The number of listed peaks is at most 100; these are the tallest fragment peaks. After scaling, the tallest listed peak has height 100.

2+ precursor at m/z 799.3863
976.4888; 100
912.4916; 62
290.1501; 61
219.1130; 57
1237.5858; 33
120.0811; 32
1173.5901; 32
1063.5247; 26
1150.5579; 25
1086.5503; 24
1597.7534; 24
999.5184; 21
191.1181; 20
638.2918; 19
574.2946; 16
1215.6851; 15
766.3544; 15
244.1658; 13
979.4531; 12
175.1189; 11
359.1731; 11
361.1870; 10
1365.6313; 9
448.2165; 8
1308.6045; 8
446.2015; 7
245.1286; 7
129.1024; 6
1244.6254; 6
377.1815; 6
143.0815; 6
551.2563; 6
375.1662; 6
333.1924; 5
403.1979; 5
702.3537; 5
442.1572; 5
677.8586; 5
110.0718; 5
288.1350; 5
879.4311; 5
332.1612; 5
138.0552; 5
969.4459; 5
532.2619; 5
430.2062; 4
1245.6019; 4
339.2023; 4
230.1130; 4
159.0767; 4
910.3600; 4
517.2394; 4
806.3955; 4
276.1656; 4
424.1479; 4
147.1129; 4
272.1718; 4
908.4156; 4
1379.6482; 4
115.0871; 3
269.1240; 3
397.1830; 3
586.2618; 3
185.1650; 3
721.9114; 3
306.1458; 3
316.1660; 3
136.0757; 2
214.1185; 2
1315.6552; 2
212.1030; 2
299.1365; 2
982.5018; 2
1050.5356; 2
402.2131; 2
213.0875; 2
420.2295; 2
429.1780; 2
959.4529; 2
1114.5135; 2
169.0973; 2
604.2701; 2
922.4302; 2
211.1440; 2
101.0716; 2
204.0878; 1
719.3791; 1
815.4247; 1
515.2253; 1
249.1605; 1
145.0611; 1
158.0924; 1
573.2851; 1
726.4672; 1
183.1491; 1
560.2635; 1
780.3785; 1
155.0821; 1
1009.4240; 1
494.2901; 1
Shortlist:
  FAAASSSPLQSM(+15.99)QTR | 99%
PTMs: oxidation on M12 | Precursor mass error: +0.9 ppm | Matched intensity: 76% | Backbone bonds with an ion: 12 of 14 | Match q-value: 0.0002
Identified fragments: y8 (976.4888) | y8-64 (912.4916) | b3 (290.1501) | b2 (219.1130) | y11 (1237.5858) | imm. F (120.0811) | y11-64 (1173.5901) | y9 (1063.5247) | y10 (1150.5579) | y10-64 (1086.5503) | parent (1597.7534) | y9-64 (999.5184) | a2 (191.1181) | y5 (638.2918) | y5-64 (574.2946) | y6 (766.3544) | y1 (175.1189) | b4 (361.1870) | b5 (448.2165) | y12 (1308.6045) | y12-64 (1244.6254) | internal-AA (143.0815) | y4 (551.2563) | a4 (333.1924) | y6-64 (702.3537) | y7 (879.4311) | y9(2+) (532.2619) | b5-18 (430.2062) | internal-PLQ (339.2023) | internal-QT (230.1130) | internal-AS (159.0767) | b6-18 (517.2394) | y2 (276.1656) | y13 (1379.6482) | internal-AA-28 (115.0871) | internal-AAA (214.1185) | y13-64 (1315.6552) | internal-QT-18 (212.1030) | y8-17 (959.4529) | b7-18 (604.2701) | internal-PL (211.1440) | imm. Q (101.0716) | y1-17 (158.0924) | internal-PL-28 (183.1491)

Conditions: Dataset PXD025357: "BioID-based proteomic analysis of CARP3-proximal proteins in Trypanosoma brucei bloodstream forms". Material from Trypanosoma brucei was analysed. Sample conditions: material: cells; time: bloodstream form. The enzyme used for digestion was trypsin. Mass spectrometer used: Q Exactive. The software merged each recognised isotope cluster into one peak at charge 1.